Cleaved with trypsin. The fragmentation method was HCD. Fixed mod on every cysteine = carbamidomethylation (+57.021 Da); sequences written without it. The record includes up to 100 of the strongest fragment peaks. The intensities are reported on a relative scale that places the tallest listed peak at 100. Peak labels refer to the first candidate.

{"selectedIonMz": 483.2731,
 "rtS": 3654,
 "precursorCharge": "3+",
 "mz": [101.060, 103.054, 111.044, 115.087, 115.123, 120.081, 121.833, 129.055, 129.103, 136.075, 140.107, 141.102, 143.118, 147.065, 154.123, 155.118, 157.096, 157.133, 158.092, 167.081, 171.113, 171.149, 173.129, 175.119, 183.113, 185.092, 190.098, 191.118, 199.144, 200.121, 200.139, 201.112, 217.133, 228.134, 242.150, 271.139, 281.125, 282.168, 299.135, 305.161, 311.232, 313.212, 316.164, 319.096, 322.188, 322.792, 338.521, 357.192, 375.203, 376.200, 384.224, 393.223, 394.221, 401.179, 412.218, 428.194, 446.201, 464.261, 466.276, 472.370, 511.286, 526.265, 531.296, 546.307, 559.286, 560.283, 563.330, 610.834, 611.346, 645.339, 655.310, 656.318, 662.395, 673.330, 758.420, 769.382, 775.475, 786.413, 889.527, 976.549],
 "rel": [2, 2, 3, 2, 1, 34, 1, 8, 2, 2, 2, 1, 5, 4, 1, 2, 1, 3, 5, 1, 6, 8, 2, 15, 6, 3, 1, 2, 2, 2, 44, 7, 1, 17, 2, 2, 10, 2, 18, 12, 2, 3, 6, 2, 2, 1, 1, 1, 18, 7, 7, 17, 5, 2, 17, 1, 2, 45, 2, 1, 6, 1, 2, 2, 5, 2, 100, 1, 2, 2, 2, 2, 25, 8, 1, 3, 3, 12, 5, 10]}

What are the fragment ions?
175.119  y1
322.188  y2
393.223  y3
464.261  y4
563.330  y5
282.168  y5(2+)
662.395  y6
775.475  y7
889.527  y8
976.549  y9
228.134  b2
375.203  b3
559.286  b5
673.330  b6
786.413  b7
158.092  y1-NH3
305.161  y2-NH3
376.200  y3-NH3
546.307  y5-NH3
357.192  b3-H2O
769.382  b7-NH3
200.139  a2
531.296  a5
645.339  a6
758.420  a7
143.118  int. VA-CO
157.096  int. PS-CO
167.081  int. PS-H2O
171.113  int. VA
171.149  int. VV-CO
185.092  int. PS
199.144  int. VV
242.150  int. VAA
281.125  int. PSN-H2O
299.135  int. PSN
412.218  int. PSNL
446.201  int. FPSN
511.286  int. PSNLV
120.081  imm(F)

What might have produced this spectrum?
NLFPSNLVVAAFR (99%)

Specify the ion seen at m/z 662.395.
The ion y6 accounts for m/z 662.395: the last 6 residues (VVAAFR), charge 1+.

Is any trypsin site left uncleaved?
None.